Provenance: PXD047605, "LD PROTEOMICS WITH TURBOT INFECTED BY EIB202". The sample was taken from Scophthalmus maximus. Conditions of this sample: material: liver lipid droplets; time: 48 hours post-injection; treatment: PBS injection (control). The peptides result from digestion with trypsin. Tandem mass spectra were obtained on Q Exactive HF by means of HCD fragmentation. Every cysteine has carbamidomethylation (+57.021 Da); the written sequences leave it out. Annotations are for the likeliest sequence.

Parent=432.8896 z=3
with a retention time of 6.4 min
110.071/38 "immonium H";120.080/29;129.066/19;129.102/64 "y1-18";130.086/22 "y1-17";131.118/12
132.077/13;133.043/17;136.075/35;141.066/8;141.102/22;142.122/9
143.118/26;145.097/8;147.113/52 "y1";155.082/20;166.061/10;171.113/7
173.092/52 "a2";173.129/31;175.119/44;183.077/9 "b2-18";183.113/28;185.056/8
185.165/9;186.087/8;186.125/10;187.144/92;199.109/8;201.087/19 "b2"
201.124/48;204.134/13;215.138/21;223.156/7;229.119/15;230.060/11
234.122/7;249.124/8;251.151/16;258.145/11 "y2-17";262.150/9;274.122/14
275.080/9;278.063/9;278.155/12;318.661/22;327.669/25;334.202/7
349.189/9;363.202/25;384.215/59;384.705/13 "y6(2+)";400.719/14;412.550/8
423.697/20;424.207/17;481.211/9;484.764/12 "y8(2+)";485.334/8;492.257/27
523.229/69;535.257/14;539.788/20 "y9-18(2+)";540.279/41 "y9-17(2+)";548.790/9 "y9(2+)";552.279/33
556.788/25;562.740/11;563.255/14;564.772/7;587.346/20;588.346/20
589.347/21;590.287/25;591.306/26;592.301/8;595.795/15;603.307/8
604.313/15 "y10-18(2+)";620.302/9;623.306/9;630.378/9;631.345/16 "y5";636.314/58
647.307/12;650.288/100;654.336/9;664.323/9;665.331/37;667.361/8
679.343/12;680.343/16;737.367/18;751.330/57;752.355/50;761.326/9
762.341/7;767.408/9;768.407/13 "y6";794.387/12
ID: AEQSLHDLQQK
ID confidence: 0.99
Elemental formula: C54H89N17O20 | Theoretical neutral mass: 1295.6470 Da | Precursor mass error: -0.0 ppm | Backbone bonds with an ion: 5 of 10 | Measured neutral mass: 1295.647 Da
Probably mixed in: LTDADAMK/2 at m/z 432.71, with b2 215.138, y2 278.155, y3 349.189, y5 535.257, y6 650.288, y7 751.330